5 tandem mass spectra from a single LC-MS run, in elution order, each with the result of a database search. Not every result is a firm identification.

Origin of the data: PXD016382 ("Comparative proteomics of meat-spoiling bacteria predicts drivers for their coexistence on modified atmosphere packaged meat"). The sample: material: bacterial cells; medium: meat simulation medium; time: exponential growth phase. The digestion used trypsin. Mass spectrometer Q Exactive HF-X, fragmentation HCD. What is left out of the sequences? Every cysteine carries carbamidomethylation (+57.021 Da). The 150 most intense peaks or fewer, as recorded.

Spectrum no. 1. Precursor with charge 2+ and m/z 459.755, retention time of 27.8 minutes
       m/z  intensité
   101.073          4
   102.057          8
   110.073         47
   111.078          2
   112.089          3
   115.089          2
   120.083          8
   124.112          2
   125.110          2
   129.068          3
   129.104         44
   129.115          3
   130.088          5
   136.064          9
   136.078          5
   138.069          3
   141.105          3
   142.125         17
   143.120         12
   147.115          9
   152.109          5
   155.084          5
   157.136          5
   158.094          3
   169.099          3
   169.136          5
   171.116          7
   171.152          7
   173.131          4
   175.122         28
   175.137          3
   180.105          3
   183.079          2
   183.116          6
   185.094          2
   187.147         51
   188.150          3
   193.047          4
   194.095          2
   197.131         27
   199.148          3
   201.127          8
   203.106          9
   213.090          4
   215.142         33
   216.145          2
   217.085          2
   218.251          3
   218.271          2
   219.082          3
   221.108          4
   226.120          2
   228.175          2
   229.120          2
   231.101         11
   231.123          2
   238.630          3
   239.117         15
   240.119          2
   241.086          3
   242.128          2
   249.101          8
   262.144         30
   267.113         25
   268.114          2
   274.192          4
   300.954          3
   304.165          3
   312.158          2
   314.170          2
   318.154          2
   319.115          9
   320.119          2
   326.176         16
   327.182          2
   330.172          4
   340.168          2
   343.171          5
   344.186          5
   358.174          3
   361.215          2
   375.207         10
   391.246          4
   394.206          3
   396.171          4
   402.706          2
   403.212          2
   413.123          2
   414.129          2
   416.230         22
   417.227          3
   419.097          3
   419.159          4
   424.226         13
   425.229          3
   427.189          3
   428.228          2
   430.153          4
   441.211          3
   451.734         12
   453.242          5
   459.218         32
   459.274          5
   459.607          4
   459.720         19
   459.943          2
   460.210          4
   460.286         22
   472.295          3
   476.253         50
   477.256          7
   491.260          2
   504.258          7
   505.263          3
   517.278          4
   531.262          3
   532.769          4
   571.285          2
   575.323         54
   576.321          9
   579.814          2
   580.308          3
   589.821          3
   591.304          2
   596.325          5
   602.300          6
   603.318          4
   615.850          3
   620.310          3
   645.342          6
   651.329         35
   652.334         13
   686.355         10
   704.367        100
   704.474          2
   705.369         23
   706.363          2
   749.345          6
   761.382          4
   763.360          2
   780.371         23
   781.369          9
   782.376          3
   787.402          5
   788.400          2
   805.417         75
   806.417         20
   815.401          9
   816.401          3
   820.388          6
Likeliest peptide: ITEVTAER
Confidence in the match: 90%
Intensity explained: 46%
Residues whose order the peaks leave open: none
Annotated peaks: 102.057 -> immonium E | 112.089 -> immonium R-17 | 129.115 -> immonium R | 158.094 -> y1-17 | 173.131 -> internal VT-28 | 175.122 -> y1 | 183.116 -> internal VT-18 | 187.147 -> a2 | 188.150 -> a2 13C | 197.131 -> b2-18 | 201.127 -> internal VT | 203.106 -> internal TE-28 | 213.090 -> internal TE-18 | 215.142 -> b2 | 216.145 -> b2 13C | 229.120 -> internal EV | 231.101 -> internal TE | 238.630 -> y4(2+) | 304.165 -> y2 | 312.158 -> internal TEV-18 | 326.176 -> b3-18 | 327.182 -> b3-18 13C | 330.172 -> internal TEV | 344.186 -> b3 | 358.174 -> y3-17 | 375.207 -> y3 | 394.206 -> y7-18(2+) | 403.212 -> y7(2+) | 476.253 -> y4 | 477.256 -> y4 13C | 575.323 -> y5 | 576.321 -> y5 13C | 686.355 -> y6-18 | 704.367 -> y6 | 705.369 -> y6 13C | 787.402 -> y7-18 | 788.400 -> y7-18 13C | 805.417 -> y7 | 806.417 -> y7 13C

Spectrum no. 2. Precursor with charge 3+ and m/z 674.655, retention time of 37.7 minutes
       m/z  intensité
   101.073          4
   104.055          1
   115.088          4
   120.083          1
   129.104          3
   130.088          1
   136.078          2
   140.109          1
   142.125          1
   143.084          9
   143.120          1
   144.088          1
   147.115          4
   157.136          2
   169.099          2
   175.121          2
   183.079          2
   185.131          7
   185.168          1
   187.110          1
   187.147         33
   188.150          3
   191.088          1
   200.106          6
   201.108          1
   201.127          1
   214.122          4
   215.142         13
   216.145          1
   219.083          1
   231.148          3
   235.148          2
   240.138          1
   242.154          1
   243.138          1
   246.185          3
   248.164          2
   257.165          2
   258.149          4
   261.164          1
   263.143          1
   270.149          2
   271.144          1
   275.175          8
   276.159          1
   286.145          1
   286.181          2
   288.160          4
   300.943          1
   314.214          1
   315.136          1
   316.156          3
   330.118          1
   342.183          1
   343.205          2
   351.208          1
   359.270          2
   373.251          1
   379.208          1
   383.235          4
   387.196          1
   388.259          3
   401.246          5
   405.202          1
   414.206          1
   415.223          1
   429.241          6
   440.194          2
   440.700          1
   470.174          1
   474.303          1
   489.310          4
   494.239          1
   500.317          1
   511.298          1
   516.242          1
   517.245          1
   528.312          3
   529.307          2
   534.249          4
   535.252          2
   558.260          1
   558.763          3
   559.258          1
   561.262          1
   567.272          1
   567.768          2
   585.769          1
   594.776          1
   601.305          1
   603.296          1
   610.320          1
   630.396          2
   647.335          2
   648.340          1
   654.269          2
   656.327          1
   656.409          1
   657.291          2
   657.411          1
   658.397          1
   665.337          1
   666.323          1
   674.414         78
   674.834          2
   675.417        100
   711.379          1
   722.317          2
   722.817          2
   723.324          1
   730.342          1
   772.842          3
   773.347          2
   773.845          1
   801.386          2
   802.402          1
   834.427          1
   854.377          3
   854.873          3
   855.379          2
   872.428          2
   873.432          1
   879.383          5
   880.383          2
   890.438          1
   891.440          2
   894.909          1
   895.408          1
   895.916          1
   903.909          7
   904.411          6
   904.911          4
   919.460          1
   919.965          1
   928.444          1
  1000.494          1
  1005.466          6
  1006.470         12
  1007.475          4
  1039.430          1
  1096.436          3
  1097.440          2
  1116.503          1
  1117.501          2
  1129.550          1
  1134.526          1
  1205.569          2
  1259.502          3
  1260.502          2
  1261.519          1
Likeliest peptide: unassigned

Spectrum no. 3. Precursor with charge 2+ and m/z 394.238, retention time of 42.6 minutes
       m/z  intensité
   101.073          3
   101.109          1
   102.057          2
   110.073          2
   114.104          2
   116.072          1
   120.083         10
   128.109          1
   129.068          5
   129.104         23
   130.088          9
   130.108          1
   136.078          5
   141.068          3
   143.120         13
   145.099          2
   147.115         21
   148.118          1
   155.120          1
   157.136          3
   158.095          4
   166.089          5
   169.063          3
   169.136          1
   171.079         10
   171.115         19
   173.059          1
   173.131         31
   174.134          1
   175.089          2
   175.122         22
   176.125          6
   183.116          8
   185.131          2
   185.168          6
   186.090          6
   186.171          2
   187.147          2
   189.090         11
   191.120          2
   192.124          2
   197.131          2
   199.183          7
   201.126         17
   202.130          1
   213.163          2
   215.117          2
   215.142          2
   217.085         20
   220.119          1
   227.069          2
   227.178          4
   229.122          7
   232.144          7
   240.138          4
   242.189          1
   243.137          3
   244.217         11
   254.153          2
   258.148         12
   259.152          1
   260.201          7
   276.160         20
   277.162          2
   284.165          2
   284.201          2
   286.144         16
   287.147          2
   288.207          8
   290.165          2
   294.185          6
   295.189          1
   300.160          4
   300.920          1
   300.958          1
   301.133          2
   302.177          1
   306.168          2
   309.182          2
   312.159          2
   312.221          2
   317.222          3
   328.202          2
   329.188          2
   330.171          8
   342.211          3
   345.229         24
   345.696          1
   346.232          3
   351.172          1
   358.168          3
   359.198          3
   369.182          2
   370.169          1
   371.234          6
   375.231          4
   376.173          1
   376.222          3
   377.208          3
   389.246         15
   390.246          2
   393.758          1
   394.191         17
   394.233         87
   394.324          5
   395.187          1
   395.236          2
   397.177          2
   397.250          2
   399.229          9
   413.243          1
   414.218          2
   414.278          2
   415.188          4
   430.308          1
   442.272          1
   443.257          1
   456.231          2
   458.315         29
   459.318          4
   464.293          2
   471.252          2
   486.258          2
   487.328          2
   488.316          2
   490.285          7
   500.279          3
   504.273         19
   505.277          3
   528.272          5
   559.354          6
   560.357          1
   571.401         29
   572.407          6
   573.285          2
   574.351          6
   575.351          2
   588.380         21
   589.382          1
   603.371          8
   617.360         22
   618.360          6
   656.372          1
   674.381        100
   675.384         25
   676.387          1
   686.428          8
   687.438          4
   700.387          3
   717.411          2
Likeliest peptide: LGLDIEK
Confidence in the match: 90%
Intensity explained: 36%
Residues whose order the peaks leave open: none
Annotated peaks: 101.109 -> immonium K | 102.057 -> immonium E | 129.104 -> y1-18 | 130.088 -> y1-17 | 130.108 -> y1-18 13C | 143.120 -> a2 | 147.115 -> y1 | 148.118 -> y1 13C | 171.115 -> b2 | 258.148 -> y2-18 | 259.152 -> y2-18 13C | 276.160 -> y2 | 277.162 -> y2 13C | 284.201 -> b3 | 286.144 -> internal GLD | 287.147 -> internal GLD 13C | 309.182 -> y5(2+) | 358.168 -> internal DIE | 371.234 -> y3-18 | 389.246 -> y3 | 390.246 -> y3 13C | 399.229 -> b4 | 471.252 -> internal LDIE | 486.258 -> y4-18 | 504.273 -> y4 | 505.277 -> y4 13C | 617.360 -> y5 | 618.360 -> y5 13C | 656.372 -> y6-18 | 674.381 -> y6 | 675.384 -> y6 13C | 676.387 -> y6 13C2
Probably co-isolated: TDLLIGR [z=2] - 175.122 -> y1 | 217.085 -> b2 | 232.144 -> y2 | 330.171 -> b3 | 345.229 -> y3 | 443.257 -> b4 | 458.315 -> y4 | 571.401 -> y5 | 686.428 -> y6

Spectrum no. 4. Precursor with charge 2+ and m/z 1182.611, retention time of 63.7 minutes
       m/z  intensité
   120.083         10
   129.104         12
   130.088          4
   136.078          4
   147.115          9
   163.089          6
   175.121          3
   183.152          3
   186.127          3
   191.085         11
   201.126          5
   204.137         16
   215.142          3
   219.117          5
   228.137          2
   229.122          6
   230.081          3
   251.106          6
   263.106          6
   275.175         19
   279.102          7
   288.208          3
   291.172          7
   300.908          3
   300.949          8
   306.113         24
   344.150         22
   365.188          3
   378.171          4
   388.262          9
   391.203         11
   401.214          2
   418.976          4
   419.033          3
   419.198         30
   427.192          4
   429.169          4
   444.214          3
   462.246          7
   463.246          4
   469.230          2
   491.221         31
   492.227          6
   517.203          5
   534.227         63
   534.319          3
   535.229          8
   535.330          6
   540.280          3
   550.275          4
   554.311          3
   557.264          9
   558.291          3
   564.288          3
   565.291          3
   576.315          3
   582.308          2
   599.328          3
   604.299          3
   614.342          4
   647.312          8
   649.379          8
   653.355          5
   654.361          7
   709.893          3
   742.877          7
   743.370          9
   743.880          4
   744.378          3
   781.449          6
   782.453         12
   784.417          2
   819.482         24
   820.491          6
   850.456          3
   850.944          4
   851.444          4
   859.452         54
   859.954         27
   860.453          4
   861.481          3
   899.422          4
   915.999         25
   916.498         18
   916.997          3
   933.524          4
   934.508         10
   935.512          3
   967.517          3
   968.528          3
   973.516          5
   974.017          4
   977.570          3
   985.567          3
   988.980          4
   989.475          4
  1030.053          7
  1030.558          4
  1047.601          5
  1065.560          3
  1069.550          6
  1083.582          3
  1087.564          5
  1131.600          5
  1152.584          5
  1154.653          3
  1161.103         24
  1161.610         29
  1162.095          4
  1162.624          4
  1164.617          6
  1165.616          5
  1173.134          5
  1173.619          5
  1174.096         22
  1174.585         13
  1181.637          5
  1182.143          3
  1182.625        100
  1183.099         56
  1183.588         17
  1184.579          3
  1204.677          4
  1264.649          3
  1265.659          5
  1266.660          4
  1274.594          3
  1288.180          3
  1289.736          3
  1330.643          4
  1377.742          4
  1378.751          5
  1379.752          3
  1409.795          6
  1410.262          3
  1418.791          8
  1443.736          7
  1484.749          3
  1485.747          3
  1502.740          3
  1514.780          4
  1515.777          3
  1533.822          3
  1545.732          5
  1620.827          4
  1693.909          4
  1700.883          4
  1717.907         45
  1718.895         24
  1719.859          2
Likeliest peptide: unidentified

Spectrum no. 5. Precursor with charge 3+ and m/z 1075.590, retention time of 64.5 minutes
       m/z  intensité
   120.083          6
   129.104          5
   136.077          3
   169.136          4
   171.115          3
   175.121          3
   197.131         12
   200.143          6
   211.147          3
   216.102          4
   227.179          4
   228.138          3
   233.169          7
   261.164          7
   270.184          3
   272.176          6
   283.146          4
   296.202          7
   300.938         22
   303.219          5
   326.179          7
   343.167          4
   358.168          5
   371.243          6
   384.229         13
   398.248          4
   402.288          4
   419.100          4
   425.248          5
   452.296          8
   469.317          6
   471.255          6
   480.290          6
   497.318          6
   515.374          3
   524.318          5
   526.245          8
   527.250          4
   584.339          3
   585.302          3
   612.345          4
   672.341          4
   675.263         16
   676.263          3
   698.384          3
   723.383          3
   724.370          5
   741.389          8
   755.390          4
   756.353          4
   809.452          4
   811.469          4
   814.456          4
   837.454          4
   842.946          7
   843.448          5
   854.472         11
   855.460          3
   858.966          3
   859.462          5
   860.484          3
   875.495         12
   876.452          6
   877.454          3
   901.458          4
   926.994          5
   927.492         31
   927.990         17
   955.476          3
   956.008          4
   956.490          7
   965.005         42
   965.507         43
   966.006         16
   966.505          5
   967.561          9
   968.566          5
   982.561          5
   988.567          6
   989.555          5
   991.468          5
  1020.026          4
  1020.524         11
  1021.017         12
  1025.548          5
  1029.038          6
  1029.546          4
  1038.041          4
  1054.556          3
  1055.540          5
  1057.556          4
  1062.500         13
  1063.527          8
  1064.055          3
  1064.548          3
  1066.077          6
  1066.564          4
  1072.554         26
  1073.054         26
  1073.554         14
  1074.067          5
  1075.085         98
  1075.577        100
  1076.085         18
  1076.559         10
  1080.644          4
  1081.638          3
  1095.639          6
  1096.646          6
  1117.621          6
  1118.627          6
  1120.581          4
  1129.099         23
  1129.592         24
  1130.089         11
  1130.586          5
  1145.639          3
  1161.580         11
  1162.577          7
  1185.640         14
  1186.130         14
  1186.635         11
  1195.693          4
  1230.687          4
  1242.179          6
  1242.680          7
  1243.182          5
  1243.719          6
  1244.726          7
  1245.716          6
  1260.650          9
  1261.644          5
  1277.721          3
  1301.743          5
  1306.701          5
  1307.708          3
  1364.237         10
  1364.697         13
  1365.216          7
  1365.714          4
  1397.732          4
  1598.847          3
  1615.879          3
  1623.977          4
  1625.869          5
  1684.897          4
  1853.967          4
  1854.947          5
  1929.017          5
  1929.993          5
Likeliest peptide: no confident match